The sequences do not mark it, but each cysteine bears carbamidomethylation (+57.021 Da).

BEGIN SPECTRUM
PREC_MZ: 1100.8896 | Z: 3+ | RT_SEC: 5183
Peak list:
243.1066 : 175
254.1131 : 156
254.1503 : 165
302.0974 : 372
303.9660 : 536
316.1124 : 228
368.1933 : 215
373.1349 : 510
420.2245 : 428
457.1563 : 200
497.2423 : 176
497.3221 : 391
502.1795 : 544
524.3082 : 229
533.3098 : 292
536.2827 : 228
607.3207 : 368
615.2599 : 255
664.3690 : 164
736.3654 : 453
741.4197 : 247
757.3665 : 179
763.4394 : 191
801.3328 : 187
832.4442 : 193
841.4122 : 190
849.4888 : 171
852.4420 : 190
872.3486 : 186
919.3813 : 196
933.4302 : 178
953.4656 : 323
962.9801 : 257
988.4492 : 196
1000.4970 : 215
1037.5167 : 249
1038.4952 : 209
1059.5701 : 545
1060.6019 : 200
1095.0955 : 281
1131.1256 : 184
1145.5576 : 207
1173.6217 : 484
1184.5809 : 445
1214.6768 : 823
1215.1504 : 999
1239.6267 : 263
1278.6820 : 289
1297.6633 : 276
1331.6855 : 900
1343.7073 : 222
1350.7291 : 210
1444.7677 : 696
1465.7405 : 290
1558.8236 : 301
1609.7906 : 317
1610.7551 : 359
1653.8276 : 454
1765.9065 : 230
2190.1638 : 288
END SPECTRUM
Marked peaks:
420.2245: y3
533.3098: y4
1350.7291: y11
1465.7405: y12
1095.0955: y19^2+
1214.6768: y22^2+
1278.6820: y24^2+
302.0974: b3
373.1349: b4
502.1795: b5
615.2599: b6
801.3328: b8
872.3486: b9
316.1124: int. DAE
524.3082: int. PLDVV
Interpretation: DADAEIEGAPAAPLDVVSLDANKDYIIISWK via the M+1 peak, 0.55; DADAEIEGAPAAPLDVVSLDAN(deam)KDYIIISWK, 0.10
Neutral mass: 3299.647 Da (M+1 peak)

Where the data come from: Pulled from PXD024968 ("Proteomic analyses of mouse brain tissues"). Species: Mus musculus. The protein sample was treated with trypsin for digestion. Spectra were acquired by HCD fragmentation; the instrument was Q Exactive HF.